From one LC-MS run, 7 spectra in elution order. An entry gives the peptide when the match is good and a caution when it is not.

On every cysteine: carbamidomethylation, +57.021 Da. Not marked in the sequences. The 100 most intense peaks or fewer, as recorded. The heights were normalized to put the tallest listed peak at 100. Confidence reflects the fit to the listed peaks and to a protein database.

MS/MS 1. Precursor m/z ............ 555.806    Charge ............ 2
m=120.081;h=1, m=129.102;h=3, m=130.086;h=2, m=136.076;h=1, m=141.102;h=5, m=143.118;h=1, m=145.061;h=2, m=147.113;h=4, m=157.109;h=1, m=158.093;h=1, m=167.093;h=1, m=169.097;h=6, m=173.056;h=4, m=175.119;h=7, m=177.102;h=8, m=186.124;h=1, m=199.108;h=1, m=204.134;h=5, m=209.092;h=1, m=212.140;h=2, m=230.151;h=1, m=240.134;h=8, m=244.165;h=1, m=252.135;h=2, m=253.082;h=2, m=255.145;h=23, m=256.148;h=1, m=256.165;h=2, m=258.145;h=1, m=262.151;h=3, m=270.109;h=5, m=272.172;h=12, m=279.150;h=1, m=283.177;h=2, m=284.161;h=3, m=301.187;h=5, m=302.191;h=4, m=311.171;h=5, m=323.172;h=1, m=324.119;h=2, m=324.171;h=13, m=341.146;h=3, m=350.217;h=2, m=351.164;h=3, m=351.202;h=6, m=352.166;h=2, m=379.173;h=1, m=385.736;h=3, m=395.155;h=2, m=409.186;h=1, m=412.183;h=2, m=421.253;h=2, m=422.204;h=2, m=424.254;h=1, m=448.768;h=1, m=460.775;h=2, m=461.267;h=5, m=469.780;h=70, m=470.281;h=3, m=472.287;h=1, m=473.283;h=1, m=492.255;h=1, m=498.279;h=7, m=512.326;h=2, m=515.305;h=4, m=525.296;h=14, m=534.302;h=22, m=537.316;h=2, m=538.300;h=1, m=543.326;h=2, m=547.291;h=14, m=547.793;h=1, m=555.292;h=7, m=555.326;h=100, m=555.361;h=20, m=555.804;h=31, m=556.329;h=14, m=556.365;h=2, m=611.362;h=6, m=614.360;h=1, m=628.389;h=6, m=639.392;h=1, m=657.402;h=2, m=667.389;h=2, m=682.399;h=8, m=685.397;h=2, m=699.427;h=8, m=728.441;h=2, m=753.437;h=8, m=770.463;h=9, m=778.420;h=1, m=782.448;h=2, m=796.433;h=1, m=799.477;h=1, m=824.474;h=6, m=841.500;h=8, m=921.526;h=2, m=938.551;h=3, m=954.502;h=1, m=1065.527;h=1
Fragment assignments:
- y1 +R, 175.119
- y2 +P, 272.172
- y4 +SR, 515.305
- y5 +I, 628.389
- y6 +A, 699.427
- y6 2+, 350.217
- y7 +A, 770.463
- y7 2+, 385.736
- y8 +A, 841.500
- y8 2+, 421.253
- y9 +P, 938.551
- y9 2+, 469.780
- b1 +(carb)-E, 173.056
- b2 +P, 270.109
- b3 +A, 341.146
- b4 +A, 412.183
- y1-H2O, 157.109
- y1-NH3, 158.093
- y2-NH3, 255.145
- y4-NH3, 498.279
- y5-NH3, 611.362
- y6-NH3, 682.399
- y7-NH3, 753.437
- y8-NH3, 824.474
- y9-NH3, 921.526
- y9-H2O 2+, 460.775
- y9-NH3 2+, 461.267
- a1, 145.061
- precursor-NH3 2+, 547.291
- precursor 2+, 555.804
- internal PA-CO, 141.102
- internal PA, 169.097
- internal PAA, 240.134
- internal AAI, 256.165
- internal PAAA, 311.171
- internal PAAAI, 424.254
- y2-NH3 isotope, 256.148
- y9 2+ isotope, 470.281
- precursor-NH3 2+ isotope, 547.793
Candidate peptides:
* (carb)-EPAAAISRPR (prob. 0.99)

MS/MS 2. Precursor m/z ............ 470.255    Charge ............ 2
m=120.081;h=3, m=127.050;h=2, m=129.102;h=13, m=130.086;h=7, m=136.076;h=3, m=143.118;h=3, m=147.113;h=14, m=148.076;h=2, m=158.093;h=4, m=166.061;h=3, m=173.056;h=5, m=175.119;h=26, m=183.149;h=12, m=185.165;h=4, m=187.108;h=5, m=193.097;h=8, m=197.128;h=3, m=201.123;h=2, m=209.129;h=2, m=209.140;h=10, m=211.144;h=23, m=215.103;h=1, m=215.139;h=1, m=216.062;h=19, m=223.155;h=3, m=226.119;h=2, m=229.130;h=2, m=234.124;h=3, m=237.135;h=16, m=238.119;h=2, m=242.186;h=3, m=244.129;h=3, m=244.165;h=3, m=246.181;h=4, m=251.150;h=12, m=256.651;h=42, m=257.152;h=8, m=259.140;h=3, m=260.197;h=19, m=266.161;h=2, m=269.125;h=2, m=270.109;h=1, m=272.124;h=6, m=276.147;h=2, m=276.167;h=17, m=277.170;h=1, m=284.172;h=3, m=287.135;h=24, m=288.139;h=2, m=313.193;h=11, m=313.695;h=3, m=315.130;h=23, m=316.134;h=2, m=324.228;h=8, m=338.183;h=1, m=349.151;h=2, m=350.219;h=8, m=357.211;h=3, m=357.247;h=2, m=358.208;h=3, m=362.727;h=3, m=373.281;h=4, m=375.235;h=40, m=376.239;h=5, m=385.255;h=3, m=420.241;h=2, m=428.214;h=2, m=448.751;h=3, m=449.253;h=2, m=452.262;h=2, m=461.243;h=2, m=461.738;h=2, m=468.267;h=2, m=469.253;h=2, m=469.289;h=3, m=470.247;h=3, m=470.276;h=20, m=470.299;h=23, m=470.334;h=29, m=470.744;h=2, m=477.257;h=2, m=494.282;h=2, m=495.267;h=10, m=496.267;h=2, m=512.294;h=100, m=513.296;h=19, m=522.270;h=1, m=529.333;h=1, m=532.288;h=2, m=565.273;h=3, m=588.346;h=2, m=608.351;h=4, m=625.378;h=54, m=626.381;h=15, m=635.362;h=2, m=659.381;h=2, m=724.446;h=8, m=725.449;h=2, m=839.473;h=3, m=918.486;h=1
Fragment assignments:
- y1 +R, 175.119
- y2 +T, 276.167
- y3 +V, 375.235
- y4 +H, 512.294
- y4 2+, 256.651
- y5 +I, 625.378
- y5 2+, 313.193
- y6 +V, 724.446
- y6 2+, 362.727
- y7 +D, 839.473
- y7 2+, 420.241
- b2 +(carb)-GD, 216.062
- b3 +V, 315.130
- b4 +I, 428.214
- b5 +H, 565.273
- y1-NH3, 158.093
- y2-NH3, 259.140
- y3-NH3, 358.208
- y4-H2O, 494.282
- y4-NH3, 495.267
- y5-NH3, 608.351
- a3, 287.135
- precursor-H2O 2+, 461.243
- precursor-NH3 2+, 461.738
- internal DV-CO, 187.108
- internal VT, 201.123
- internal HV-CO, 209.140
- internal DV, 215.103
- internal IH-CO, 223.155
- internal HV, 237.135
- internal IH, 251.150
- internal HVT, 338.183
- internal VIH, 350.219
- y4 2+ isotope, 257.152
- y2 isotope, 277.170
- a3 isotope, 288.139
- y5 2+ isotope, 313.695
- b3 isotope, 316.134
- y3 isotope, 376.239
- y4-NH3 isotope, 496.267
- y4 isotope, 513.296
- y5 isotope, 626.381
- y6 isotope, 725.449
Candidate peptides:
* (carb)-GDVIHVTR (prob. 0.99)

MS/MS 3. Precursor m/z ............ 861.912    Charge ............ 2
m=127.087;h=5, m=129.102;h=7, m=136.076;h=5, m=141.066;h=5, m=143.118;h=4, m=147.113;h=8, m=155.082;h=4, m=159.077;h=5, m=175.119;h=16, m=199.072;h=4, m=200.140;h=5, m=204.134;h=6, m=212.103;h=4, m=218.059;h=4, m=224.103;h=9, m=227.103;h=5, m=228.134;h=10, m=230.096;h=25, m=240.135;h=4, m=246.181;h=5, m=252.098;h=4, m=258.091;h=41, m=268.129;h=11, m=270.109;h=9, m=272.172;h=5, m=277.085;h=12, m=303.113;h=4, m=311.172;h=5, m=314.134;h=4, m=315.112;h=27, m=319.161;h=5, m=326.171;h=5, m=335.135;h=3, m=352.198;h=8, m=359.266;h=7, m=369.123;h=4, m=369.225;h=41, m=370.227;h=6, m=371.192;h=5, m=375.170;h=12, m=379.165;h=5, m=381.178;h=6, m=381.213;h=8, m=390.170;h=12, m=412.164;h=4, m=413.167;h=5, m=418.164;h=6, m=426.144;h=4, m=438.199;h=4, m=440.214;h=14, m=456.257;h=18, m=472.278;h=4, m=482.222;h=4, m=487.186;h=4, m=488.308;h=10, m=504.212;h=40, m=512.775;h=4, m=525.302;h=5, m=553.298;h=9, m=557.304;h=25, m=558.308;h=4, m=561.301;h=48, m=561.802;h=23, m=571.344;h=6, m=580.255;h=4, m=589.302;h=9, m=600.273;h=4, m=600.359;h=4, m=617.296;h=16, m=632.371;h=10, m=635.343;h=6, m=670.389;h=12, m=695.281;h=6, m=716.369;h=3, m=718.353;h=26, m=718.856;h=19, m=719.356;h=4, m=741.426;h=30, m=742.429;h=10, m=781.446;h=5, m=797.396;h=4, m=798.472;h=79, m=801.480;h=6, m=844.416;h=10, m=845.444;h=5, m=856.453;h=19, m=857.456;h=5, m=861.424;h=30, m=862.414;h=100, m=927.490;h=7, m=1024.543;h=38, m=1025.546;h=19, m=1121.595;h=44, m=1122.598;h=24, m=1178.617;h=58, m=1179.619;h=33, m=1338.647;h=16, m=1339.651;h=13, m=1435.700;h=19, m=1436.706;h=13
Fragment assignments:
- y1 +R, 175.119
- y2 +P, 272.172
- y3 +P, 369.225
- y4 +S, 456.257
- y5 +T, 557.304
- y6 +I, 670.389
- y7 +A, 741.426
- y8 +D, 856.453
- y9 +A, 927.490
- y10 +P, 1024.543
- y10 2+, 512.775
- y11 +P, 1121.595
- y11 2+, 561.301
- y12 +G, 1178.617
- y13 +C, 1338.647
- y14 +P, 1435.700
- y14 2+, 718.353
- b2 +AS, 159.077
- y3-NH3, 352.198
- b2-H2O, 141.066
- b3-H2O, 270.109
- internal GP-CO, 127.087
- internal GP, 155.082
- internal CG, 218.059
- internal EP, 227.103
- internal PC-CO, 230.096
- internal PC, 258.091
- internal SEP, 314.134
- internal PCG, 315.112
- internal ADAI, 371.192
- internal PPAD, 381.178
- internal PCGP, 412.164
- internal PCGPPA, 580.255
- y3 isotope, 370.227
- y5 isotope, 558.308
- y11 2+ isotope, 561.802
- y14 2+ isotope, 718.856
- y14 2+ 2nd isotope, 719.356
- y7 isotope, 742.429
- y8 isotope, 857.456
- y10 isotope, 1025.546
- y11 isotope, 1122.598
- y12 isotope, 1179.619
- y13 isotope, 1339.651
- y14 isotope, 1436.706
Candidate peptides:
* ASEPCGPPADAITSPPR (prob. 0.99)

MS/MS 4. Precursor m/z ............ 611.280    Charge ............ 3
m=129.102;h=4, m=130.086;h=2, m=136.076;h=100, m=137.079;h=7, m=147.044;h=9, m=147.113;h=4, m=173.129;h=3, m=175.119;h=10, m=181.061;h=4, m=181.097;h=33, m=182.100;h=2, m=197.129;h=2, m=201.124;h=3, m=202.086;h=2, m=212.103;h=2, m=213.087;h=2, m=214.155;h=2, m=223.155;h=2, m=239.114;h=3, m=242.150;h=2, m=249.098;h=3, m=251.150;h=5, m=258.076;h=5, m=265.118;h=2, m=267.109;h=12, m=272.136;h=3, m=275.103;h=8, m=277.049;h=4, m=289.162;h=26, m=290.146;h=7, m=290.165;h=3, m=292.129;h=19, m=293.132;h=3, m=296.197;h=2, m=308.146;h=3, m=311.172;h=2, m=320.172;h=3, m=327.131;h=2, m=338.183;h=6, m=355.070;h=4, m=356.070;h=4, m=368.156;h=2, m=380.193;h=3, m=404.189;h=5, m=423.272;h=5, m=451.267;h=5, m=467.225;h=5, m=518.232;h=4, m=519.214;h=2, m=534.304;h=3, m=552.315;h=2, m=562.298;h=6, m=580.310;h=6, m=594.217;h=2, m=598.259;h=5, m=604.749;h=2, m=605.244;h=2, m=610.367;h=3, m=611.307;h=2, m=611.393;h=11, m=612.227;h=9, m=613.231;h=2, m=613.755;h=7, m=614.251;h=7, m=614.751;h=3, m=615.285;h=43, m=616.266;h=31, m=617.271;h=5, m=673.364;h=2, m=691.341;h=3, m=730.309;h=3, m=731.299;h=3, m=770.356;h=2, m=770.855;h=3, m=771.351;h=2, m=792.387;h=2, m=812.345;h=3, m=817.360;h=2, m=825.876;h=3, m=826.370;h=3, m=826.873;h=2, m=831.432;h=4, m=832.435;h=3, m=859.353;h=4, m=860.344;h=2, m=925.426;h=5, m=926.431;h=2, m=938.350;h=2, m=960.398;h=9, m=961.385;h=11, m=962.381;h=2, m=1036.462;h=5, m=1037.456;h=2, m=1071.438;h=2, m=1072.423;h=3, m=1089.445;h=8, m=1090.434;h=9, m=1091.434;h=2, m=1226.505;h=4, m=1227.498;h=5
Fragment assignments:
- y1 +R, 175.119
- y2 +N, 289.162
- y3 +D, 404.189
- y4 +N, 518.232
- y5 +P, 615.285
- y5 2+, 308.146
- y6 +D, 730.309
- y7 +E, 859.353
- y8 +T, 960.398
- y9 +E, 1089.445
- y10 +H, 1226.505
- y10 2+, 613.755
- y13 2+ +LSI, 770.356
- b2 +YQ, 292.129
- y2-NH3, 272.136
- y5-NH3, 598.259
- y9-H2O, 1071.438
- y9-NH3, 1072.423
- y10-H2O 2+, 604.749
- y10-NH3 2+, 605.244
- y14-NH3 2+, 825.876
- b2-NH3, 275.103
- internal LS-CO, 173.129
- internal LS, 201.124
- internal PN, 212.103
- internal DP, 213.087
- internal QL-CO, 214.155
- internal IH-CO, 223.155
- internal HE-CO, 239.114
- internal QL, 242.150
- internal HE-H2O, 249.098
- internal IH, 251.150
- internal HE, 267.109
- internal SIH-H2O, 320.172
- internal DPN, 327.131
- internal SIH, 338.183
- internal HET, 368.156
- internal IHE, 380.193
- internal LSIH, 451.267
- internal SIHE, 467.225
- immonium Y, 136.076
- immonium Y isotope, 137.079
- y2 isotope, 290.165
- b2 isotope, 293.132
- y13 2+ isotope, 770.855
- y13 2+ 2nd isotope, 771.351
- y14-NH3 2+ isotope, 826.370
- y14-NH3 2+ 2nd isotope, 826.873
- y10 isotope, 1227.498
Candidate peptides:
* YQLSIHETEDPNDNR picked at isotope +1 (prob. 0.90)

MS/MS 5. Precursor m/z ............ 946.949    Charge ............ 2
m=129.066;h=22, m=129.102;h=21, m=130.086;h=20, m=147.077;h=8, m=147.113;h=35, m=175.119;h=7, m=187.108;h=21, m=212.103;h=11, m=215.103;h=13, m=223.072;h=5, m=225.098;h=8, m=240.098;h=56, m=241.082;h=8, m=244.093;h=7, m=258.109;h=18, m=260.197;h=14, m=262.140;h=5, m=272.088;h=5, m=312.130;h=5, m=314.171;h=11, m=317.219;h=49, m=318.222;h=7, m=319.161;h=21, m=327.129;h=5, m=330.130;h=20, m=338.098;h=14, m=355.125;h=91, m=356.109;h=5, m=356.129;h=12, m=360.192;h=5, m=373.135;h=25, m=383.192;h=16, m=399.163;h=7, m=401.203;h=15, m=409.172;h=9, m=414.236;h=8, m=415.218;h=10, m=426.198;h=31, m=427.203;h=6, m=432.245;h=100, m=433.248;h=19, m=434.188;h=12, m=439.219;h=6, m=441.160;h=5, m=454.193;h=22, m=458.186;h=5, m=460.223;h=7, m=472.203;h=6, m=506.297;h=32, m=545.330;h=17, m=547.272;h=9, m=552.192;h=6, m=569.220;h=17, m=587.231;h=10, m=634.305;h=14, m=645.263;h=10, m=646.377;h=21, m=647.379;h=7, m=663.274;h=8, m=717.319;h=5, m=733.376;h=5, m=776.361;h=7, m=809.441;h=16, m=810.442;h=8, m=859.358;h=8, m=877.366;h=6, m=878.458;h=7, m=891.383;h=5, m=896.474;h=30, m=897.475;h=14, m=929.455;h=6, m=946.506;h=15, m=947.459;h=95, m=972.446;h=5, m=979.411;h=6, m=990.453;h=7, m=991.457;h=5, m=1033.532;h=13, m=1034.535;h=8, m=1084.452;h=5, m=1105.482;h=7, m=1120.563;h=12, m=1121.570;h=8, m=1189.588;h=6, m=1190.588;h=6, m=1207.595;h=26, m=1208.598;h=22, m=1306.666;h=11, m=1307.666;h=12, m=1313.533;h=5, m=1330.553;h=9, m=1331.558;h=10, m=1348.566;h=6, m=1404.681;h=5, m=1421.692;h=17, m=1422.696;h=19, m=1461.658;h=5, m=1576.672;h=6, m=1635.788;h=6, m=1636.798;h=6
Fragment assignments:
- y1 +K, 147.113
- y2 +L, 260.197
- y3 +G, 317.219
- y4 +N(deam), 432.245
- y5 +I, 545.330
- y6 +T, 646.377
- y7 +Y, 809.441
- y8 +S, 896.474
- y9 +H, 1033.532
- y10 +S, 1120.563
- y11 +S, 1207.595
- y12 +V, 1306.666
- y13 +D, 1421.692
- y15 +DV, 1635.788
- b2 +EQ, 258.109
- b3 +D, 373.135
- b4 +V, 472.203
- b5 +D, 587.231
- b10, 1084.452
- b12 +YT, 1348.566
- b13 +I, 1461.658
- b14 +N(deam), 1576.672
- y1-H2O, 129.102
- y1-NH3, 130.086
- y4-H2O, 414.236
- y4-NH3, 415.218
- y8-H2O, 878.458
- y11-H2O, 1189.588
- b2-H2O, 240.098
- b2-NH3, 241.082
- b3-H2O, 355.125
- b3-NH3, 356.109
- b4-H2O, 454.193
- b5-H2O, 569.220
- b9-H2O, 979.411
- b12-H2O, 1330.553
- internal VS, 187.108
- internal DV, 215.103
- internal SH, 225.098
- internal QD, 244.093
- internal SSH, 312.130
- internal VDV, 314.171
- internal DVD, 330.130
- internal SSHS, 399.163
- internal VDVS, 401.203
- internal QDVD, 458.186
- y3 isotope, 318.222
- b3-H2O isotope, 356.129
- y4 isotope, 433.248
- y6 isotope, 647.379
- y7 isotope, 810.442
- y8 isotope, 897.475
- y9 isotope, 1034.535
- y10 isotope, 1121.570
- y11-H2O isotope, 1190.588
- y11 isotope, 1208.598
- y12 isotope, 1307.666
- b12-H2O isotope, 1331.558
- y13 isotope, 1422.696
- y15 isotope, 1636.798
Candidate peptides:
* EQDVDVSSHSYTIN(deam)GLK (prob. 0.99)

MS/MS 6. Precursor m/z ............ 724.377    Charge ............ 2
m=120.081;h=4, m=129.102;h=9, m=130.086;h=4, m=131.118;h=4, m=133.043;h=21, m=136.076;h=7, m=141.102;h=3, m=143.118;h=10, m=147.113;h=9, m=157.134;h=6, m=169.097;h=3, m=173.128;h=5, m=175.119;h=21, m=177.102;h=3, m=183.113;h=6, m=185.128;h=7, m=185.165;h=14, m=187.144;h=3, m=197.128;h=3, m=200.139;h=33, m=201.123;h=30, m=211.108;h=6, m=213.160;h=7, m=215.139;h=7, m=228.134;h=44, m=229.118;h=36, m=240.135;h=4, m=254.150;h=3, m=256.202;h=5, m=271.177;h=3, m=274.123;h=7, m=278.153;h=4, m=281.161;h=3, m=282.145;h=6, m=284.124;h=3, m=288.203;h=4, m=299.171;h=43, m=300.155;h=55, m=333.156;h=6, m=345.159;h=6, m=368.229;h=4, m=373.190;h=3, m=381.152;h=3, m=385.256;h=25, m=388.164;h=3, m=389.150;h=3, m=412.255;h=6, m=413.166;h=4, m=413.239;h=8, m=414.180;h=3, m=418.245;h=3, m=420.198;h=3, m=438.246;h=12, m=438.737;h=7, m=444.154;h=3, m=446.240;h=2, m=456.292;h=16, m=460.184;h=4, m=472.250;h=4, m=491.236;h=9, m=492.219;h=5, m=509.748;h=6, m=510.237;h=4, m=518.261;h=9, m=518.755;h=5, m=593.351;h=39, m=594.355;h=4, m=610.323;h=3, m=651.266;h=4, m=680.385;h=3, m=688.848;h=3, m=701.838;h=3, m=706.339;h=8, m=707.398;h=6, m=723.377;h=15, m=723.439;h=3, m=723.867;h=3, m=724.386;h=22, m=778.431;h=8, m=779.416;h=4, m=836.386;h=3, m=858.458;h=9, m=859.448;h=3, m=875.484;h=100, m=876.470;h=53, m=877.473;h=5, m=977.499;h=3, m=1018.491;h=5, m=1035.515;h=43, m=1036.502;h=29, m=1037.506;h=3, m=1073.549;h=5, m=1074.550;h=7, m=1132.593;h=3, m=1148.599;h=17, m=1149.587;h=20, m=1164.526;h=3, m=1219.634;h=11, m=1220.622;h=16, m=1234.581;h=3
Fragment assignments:
- y1 +R, 175.119
- y2 +L, 288.203
- y3 +P, 385.256
- y4 +A, 456.292
- y5 +H, 593.351
- y6 +N, 707.398
- y7 +A, 778.431
- y8 +P, 875.484
- y8 2+, 438.246
- y9 +C, 1035.515
- y9 2+, 518.261
- y10 +L, 1148.599
- y11 +A, 1219.634
- y11 2+, 610.323
- b2 +N(deam)L, 229.118
- b3 +A, 300.155
- b4 +L, 413.239
- y2-NH3, 271.177
- y3-NH3, 368.229
- y8-NH3, 858.458
- y9-NH3, 1018.491
- y9-NH3 2+, 509.748
- b2-H2O, 211.108
- b3-H2O, 282.145
- a2, 201.123
- internal PA-CO, 141.102
- internal LA-CO, 157.134
- internal PA, 169.097
- internal LA, 185.128
- internal LC, 274.123
- internal ALC, 345.159
- internal PANH, 420.198
- internal PANHA, 491.236
- immonium C(cam), 133.043
- y5 isotope, 594.355
Candidate peptides:
* N(deam)LALCPANHAPLR (prob. 0.60)
* NLALCPANHAPLR picked at isotope +1 (prob. 0.20)
* NLALCPAN(deam)HAPLR (prob. 0.15)

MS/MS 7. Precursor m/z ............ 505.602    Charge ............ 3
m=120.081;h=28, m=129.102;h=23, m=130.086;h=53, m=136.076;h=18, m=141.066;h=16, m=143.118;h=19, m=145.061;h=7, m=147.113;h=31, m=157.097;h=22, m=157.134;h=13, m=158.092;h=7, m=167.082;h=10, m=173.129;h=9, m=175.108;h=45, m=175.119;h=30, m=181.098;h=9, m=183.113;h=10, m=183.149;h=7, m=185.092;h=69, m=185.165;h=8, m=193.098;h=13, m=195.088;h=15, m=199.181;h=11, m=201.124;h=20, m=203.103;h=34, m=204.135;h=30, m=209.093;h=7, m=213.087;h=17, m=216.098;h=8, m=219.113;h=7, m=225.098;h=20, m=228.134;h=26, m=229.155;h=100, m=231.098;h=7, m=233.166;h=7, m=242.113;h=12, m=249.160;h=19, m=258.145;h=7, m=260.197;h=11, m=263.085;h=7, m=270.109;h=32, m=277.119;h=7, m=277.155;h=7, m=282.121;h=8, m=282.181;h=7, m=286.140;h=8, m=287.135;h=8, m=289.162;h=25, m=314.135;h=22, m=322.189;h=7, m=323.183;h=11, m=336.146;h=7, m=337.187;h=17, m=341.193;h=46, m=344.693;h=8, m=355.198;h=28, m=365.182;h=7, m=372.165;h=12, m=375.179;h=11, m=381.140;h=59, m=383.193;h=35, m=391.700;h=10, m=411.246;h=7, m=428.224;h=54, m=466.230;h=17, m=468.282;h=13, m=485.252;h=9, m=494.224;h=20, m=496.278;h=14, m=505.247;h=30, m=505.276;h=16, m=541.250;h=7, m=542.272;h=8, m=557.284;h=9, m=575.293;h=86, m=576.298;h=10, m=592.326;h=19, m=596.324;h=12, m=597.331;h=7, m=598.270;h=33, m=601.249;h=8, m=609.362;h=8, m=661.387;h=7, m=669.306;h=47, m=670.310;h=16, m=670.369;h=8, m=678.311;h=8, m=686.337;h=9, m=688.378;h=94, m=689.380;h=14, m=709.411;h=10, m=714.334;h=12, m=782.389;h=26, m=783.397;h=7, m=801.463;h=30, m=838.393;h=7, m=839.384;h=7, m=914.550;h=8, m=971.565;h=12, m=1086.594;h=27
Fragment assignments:
- y1 +K, 147.113
- y2 +G, 204.135
- y3 +H, 341.193
- y4 +S, 428.224
- y5 +F, 575.293
- y6 +L, 688.378
- y6 2+, 344.693
- y7 +I, 801.463
- y8 +L, 914.550
- y9 +G, 971.565
- y10 +N(deam), 1086.594
- y11 2+ +P, 592.326
- b2 +TT, 203.103
- b6, 601.249
- b7 +L, 714.334
- y1-H2O, 129.102
- y1-NH3, 130.086
- y3-H2O, 323.183
- y5-H2O, 557.284
- y6-H2O, 670.369
- b2-H2O, 185.092
- b3-H2O, 314.135
- a2, 175.108
- a7, 686.337
- internal PN(deam)G, 270.109
- internal SHG, 282.121
- internal N(deam)GL, 286.140
- internal FSH, 372.165
- internal PN(deam)GL, 383.193
- internal LFSH, 485.252
- internal PN(deam)GLI, 496.278
- internal PN(deam)GLIL, 609.362
- immonium F, 120.081
- y5 isotope, 576.298
- y6 isotope, 689.380
Candidate peptides:
* TTEPN(deam)GLILFSHGK (prob. 0.99)

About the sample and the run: The sample analysed here came from Homo sapiens. The sample: clinical group: histologically normal; time: fetal; material: brain; extract: basic reversed-phase peptide fractionation; method: basic reversed-phase fractionation, LTQ Orbitrap Elite; fraction: 24. Digestion: trypsin. The fragments were produced by HCD.